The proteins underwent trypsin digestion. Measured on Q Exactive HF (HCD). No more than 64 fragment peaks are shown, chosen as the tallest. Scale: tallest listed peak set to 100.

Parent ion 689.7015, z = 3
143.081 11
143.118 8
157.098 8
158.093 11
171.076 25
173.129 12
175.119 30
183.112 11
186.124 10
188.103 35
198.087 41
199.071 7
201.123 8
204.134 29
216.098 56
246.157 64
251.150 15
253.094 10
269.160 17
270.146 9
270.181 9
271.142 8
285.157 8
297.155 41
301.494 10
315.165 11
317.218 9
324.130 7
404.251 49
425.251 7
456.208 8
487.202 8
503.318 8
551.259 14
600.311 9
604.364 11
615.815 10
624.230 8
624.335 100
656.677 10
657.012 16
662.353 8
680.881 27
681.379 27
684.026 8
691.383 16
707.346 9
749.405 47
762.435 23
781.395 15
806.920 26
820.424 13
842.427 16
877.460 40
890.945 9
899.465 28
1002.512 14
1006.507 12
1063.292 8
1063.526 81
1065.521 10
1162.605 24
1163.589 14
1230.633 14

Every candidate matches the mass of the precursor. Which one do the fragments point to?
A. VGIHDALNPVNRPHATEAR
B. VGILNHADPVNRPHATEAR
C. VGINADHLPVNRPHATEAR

C fits best. Series b and y, matched ions: 10 for A, 9 for B and 13 for C.

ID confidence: high
What each peak is: y11 2+ at 624.34, y2 at 246.16, y13 2+ at 749.41, y3 2+ at 188.10, y1 at 175.12, y16 2+ at 899.47, y12 2+ isotope at 681.38, y12 2+ at 680.88, y14 2+ at 806.92, y18 3+ isotope at 657.01, y7 at 781.40, y11-NH3 at 1230.63, b8 at 820.42, y1-NH3 at 158.09, y11-NH3 2+ at 615.82, y18 3+ at 656.68, b3 at 270.18, y16-NH3 2+ at 890.95, b7 at 707.35, internal-GIN at 285.16, precursor-NH3 3+ at 684.03, b2 at 157.10, internal-ADH at 324.13